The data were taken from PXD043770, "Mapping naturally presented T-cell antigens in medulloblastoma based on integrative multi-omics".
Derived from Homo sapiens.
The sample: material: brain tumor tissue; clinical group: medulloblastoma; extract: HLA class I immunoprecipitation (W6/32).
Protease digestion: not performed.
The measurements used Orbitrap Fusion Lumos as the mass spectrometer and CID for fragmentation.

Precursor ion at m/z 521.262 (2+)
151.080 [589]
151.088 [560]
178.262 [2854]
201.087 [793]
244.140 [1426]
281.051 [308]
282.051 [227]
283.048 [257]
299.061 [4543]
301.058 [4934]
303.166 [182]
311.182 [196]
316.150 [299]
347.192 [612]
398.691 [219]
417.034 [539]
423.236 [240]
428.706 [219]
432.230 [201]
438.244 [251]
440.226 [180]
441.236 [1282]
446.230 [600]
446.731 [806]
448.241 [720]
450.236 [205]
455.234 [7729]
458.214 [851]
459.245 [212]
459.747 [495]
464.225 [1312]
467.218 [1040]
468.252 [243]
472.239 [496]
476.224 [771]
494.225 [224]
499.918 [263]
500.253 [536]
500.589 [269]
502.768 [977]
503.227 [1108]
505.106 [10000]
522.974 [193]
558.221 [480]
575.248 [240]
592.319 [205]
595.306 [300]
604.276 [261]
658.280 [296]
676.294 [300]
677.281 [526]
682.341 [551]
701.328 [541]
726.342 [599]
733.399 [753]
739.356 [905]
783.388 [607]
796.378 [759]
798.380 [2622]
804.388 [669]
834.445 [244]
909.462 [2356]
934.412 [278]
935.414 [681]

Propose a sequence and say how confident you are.
RSPPPGM[Oxidation]GLN, 99%

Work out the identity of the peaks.
b9++	455.234
y8	798.380
b9	909.462
b2	244.140
b7	739.356
b8	796.378
b9-H2O++	446.230
y7	701.328
y6	604.276
b4	438.244
b8++	398.691
b6	592.319
y3	303.166
Likely also present: QETSFTKEA, 2+, precursor 520.75. Ions: y3 347.192, y4 448.241, y5 595.306, y6 682.341, y7 783.388